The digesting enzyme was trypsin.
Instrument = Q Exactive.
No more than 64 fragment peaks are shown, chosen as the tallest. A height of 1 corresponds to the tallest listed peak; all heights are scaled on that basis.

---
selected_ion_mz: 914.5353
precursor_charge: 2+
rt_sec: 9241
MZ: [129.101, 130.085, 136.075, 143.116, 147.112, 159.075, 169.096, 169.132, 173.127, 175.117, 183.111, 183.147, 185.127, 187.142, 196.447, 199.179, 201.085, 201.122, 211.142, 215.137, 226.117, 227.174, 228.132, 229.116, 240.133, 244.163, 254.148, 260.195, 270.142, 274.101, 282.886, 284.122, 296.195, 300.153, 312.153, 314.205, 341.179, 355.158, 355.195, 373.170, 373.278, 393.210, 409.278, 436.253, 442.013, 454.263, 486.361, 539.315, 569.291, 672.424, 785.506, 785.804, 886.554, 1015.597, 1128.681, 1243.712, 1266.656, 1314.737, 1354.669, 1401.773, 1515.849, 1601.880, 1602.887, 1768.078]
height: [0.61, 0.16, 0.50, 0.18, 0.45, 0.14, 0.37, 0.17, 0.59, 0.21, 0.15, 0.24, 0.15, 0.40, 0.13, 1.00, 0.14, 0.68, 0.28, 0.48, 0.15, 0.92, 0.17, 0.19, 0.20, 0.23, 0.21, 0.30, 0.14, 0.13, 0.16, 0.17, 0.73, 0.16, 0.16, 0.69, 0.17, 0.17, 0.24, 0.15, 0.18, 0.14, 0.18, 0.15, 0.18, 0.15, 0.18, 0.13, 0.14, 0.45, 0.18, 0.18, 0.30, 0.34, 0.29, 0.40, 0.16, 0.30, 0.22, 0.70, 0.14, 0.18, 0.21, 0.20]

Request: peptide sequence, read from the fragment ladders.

For the precursor at m/z 914.5353 in charge state 2+, the neutral mass is 1827.056 Da.

y ladder (C-terminus first), start = water + proton (19.018):
y1 147.112: +128.094 = K
y2 260.195: +113.083 = L/I
y3 373.278: +113.083 = L/I
y4 486.361: +113.083 = L/I
y 672.424: +186.063 = a gap consistent with W, or A + D, or E + G
y 785.506: +113.082 = L/I
y 886.554: +101.048 = T
y 1015.597: +129.043 = E
y 1128.681: +113.084 = L/I
y 1243.712: +115.031 = D
y 1314.737: +71.025 = A
y 1401.773: +87.036 = S
y 1601.880: +200.107 = a gap consistent with L/I + S, or T + V
Final y -> MH+: 226.18 = a gap consistent with L/I + L/I

b series, read from the N-terminus, starting from a proton (1.007):
b2 227.174: +226.167 = a gap consistent with L/I + L/I
b3 314.205: +87.031 = S

b 314.205 plus y 1401.773 differs from the neutral mass plus two protons by 113.09 = L/I

Partial sequence: [gap 226.167]SLSADLETL[gap 186.063]LLLK. Read L as L or I.

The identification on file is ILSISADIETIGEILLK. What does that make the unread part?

226.167: IL, 226.168 by calculation
186.063: GE, 186.064 by calculation
The peptide's calculated mass is 1827.060 Da.

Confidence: 99%
Assigned peaks:
mz,ion
199.179,a2
227.174,b2
296.195,b3-H2O
1401.773,y13
314.205,b3
201.122,LS internal
129.101,y1-H2O
173.127,LS-CO internal
215.137,TI internal
147.112,y1
672.424,y6
187.142,TI-CO internal
1243.712,y11
1015.597,y9
260.195,y2
1314.737,y12
886.554,y8
1128.681,y10
1602.887,y15 13C
229.116,DI internal
409.278,b4-H2O
785.506,y7
373.278,y3
1601.880,y15
486.361,y4
130.085,y1-NH3
300.153,ADI internal
183.111,LS-H2O internal
159.075,SA internal
274.101,SAD internal